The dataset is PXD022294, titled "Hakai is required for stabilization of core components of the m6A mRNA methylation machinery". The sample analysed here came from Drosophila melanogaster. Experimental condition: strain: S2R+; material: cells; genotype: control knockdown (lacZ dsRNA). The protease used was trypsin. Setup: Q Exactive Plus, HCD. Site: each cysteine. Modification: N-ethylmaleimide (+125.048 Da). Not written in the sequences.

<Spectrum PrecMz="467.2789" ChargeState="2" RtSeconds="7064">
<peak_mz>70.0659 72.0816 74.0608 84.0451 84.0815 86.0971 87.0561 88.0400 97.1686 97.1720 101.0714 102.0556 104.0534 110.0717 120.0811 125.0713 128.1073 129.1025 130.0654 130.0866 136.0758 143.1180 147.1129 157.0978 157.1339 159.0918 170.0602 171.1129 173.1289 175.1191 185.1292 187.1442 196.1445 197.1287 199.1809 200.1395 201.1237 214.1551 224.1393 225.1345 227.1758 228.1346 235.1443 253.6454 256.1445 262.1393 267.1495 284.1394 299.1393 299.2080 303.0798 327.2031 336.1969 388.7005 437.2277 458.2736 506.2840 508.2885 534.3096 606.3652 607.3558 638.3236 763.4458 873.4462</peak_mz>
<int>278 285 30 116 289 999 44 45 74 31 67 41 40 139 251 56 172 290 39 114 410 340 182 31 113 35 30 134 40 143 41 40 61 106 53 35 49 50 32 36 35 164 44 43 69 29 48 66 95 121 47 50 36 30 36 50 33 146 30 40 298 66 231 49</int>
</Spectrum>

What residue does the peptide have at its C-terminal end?
Arginine (R)

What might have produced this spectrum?
GLGVVGIYR
Reliability: confident, 98%
Other contenders: none

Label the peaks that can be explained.
V immonium = 72.0816; L/I immonium = 86.0971; int GV-CO = 129.1025; Y immonium = 136.0758; a2 = 143.1180; int GV = 157.0978; b2 = 171.1129; y1 = 175.1191; a3 = 200.1395; b3 = 228.1346; a4 = 299.2080; b4 = 327.2031; parent-H2O++ = 458.2736; y4 = 508.2885; y5 = 607.3558; y7 = 763.4458